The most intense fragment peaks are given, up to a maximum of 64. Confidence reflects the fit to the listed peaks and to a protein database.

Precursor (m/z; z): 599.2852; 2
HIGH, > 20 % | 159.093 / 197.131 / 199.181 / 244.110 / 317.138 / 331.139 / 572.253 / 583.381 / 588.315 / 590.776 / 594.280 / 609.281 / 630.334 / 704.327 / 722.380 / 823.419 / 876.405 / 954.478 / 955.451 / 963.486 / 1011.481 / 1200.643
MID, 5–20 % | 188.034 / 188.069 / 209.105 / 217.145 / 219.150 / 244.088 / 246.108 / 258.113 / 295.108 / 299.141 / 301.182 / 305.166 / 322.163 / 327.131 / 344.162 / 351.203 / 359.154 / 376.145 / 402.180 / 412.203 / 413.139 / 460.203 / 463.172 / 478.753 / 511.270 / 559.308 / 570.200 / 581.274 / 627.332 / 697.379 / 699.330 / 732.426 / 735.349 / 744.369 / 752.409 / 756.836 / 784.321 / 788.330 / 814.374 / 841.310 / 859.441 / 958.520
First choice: WGMTLEEGFK 99%
Elemental formula: C55H80N12O16S
Theoretical neutral mass: 1196.5536 Da
Mass error: +1.9 ppm
Cleavages seen: 6 of 9
Protein: Tubulointerstitial nephritis antigen-like (Tinag, Q9WUR0)
Position in protein: 179-188
Taxon: Mus musculus
Precursor neutral mass: 1196.556 Da
Fragment matches: 159.093 immonium W | 244.110 b2 | 351.203 y3 | 590.776 precursor-NH3²⁺ | 609.281 y5 | 722.380 y6 | 823.419 y7 | 954.478 y8 | 1011.481 y9

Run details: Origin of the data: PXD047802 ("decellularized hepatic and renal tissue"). Sample source (organism): Mus musculus. Proteins were cut into peptides with trypsin. The experiment used impact II as its mass spectrometer.